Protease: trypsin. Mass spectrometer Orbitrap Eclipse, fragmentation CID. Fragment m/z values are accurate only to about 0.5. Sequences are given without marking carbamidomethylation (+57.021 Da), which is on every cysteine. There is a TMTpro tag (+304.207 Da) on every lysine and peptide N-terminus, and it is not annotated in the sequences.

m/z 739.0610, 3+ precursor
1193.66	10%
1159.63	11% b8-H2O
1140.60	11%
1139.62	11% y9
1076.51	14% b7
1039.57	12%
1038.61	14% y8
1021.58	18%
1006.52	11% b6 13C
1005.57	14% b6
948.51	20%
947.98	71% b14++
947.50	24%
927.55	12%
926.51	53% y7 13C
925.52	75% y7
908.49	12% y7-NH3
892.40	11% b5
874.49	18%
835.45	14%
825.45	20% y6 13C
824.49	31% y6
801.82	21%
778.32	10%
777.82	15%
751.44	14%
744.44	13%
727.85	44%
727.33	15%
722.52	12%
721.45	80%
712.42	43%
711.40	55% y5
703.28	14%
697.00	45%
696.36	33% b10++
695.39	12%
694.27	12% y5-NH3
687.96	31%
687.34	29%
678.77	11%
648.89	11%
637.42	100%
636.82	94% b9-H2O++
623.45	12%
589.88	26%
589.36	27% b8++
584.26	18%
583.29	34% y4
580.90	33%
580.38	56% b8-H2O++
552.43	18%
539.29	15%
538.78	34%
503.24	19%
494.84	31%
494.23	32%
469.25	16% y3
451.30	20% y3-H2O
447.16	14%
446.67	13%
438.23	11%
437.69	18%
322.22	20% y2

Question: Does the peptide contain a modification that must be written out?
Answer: No, nothing to report.

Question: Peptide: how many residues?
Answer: 16 residues long.

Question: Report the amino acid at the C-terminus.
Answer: Arginine [R].

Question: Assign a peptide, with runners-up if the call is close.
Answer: DENQTLATITLQNFFR (prob. 99%)

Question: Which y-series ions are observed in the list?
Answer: y2, y3, y4, y5, y6, y7, y8 and y9.

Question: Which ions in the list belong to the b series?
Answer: b5, b6, b7, b8, b10 and b14.